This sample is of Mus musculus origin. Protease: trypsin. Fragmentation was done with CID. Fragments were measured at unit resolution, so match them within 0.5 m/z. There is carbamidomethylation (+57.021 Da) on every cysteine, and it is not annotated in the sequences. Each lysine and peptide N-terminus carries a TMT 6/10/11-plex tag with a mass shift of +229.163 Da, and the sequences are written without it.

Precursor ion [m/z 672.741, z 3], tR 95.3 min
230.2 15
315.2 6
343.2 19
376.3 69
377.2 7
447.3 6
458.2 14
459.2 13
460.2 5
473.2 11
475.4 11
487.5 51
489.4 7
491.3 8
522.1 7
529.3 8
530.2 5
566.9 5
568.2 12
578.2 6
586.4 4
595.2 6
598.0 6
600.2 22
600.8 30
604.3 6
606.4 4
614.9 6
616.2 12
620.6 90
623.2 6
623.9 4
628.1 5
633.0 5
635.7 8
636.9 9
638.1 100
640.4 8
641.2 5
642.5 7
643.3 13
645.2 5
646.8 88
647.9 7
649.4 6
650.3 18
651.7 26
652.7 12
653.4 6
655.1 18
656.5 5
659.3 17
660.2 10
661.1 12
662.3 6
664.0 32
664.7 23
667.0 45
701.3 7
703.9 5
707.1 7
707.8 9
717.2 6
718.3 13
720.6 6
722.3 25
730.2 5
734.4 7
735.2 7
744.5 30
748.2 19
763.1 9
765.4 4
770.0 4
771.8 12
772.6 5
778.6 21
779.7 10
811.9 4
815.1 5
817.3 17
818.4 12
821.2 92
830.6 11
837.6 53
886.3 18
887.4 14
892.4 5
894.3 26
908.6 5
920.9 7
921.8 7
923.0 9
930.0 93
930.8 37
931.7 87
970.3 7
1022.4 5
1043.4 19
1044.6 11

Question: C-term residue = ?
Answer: Lysine, symbol K.

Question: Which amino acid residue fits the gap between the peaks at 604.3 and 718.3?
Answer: The gap amounts to 114.0; the matching residue is asparagine (N) at residue mass 114.0.

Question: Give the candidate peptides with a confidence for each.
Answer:
- LWSKPEVNLDK 99%

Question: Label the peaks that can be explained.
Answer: a1 (315.2), b1 (343.2), y1 (376.3), y1 13C (377.2), b4^2 (487.5), y2 (491.3), b2 (529.3), y3-H2O (586.4), b6^2 (600.8), y3 (604.3), b3 (616.2), b7^2 (650.3), precursor-H2O^3 (667.0), b8^2 (707.1), y4 (718.3), y9^2 (744.5), y5 (817.3), b10^2 (821.2), y10^2 (837.6), y7 (1043.4), y7 13C (1044.6)

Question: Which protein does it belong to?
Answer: Versican core protein (Vcan, Q62059), residues 2069 to 2079.

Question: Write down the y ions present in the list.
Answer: y1, y2, y3, y4, y5, y7, y9 and y10.

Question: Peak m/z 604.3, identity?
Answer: The m/z 604.3 peak is y3, meaning the last 3 residues (LDK), charge 1+.